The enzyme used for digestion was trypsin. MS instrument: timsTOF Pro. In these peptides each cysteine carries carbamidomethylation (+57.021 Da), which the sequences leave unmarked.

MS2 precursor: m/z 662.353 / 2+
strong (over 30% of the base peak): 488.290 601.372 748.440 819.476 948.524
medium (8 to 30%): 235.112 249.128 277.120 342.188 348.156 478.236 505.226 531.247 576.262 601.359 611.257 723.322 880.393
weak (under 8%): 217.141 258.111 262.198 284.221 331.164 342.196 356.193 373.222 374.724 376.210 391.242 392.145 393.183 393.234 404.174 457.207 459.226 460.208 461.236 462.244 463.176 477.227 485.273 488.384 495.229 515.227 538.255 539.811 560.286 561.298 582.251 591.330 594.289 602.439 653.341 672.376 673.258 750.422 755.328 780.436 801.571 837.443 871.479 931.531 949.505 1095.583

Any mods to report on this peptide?
None to report.

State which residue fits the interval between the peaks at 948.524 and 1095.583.
The observed gap, 147.059, agrees with the residue mass of phenylalanine (F), 147.068.

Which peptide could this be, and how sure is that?
IDFEAFLPMLK, 0.99

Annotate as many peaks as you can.
391.242 y3, 488.290 y4, 601.372 y5, 748.440 y6, 374.724 y6²⁺, 819.476 y7, 948.524 y8, 1095.583 y9, 505.226 b4, 576.262 b5, 723.322 b6, 373.222 y3-H2O, 653.341 precursor-H2O²⁺, 277.120 internal FE, 348.156 internal FEA, 392.145 internal DFE, 461.236 internal EAFL